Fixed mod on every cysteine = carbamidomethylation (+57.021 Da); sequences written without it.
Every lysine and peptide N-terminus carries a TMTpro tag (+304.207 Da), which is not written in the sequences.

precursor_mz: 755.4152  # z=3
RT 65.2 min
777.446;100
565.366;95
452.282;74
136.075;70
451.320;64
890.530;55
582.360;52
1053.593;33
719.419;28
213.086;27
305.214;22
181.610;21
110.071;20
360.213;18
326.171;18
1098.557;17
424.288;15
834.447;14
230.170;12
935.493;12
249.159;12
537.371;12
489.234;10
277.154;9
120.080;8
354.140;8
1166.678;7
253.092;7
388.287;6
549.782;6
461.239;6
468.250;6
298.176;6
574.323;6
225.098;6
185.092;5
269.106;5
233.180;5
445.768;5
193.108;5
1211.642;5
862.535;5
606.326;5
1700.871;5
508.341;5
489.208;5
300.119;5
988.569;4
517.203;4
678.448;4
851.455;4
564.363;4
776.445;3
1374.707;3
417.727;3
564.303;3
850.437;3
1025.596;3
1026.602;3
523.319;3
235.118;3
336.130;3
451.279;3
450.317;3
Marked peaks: {"451.32": "y1", "582.36": "y2", "719.42": "y3", "360.21": "y3++", "834.45": "y4", "417.73": "y4++", "935.49": "y5", "468.25": "y5++", "1098.56": "y6", "549.78": "y6++", "1211.64": "y7", "606.33": "y7++", "1374.71": "y8", "850.44": "y11++", "452.28": "b1", "565.37": "b2", "777.45": "b4", "890.53": "b5", "1053.59": "b6", "1166.68": "b7", "424.29": "a1", "537.37": "a2", "862.54": "a5", "1025.60": "a6", "185.09": "internal-PD-CO", "213.09": "internal-PD", "225.10": "internal-DH-CO", "249.16": "internal-IY-CO", "253.09": "internal-DH", "269.11": "internal-HM", "277.15": "internal-IY", "326.17": "internal-IPD", "336.13": "internal-TDH-H2O", "354.14": "internal-TDH", "489.23": "internal-PDIY", "517.20": "internal-YTDH", "110.07": "H immonium", "120.08": "F immonium", "136.08": "Y immonium", "305.21": "intact tag", "1026.60": "a6 13C"}
What it could be:
1) FIPDIYIYTDHMK (0.99)
Modified residues: only the fixed ones; Chemical formula: C95[13C]14H164N18[15N]4O27S; Calculated mass: 2263.2208 Da; Precursor error: +1.3 ppm; Share of listed intensity explained: 87%; Protein match: RNA 3'-terminal phosphate cyclase-like protein (RCL1, Q9Y2P8); Organism: Homo sapiens; Order taken from the database: P3-D4

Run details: The sample analysed here came from Homo sapiens. Digestion of the proteins employed trypsin. Precursors were fragmented using HCD; instrument: Orbitrap Eclipse.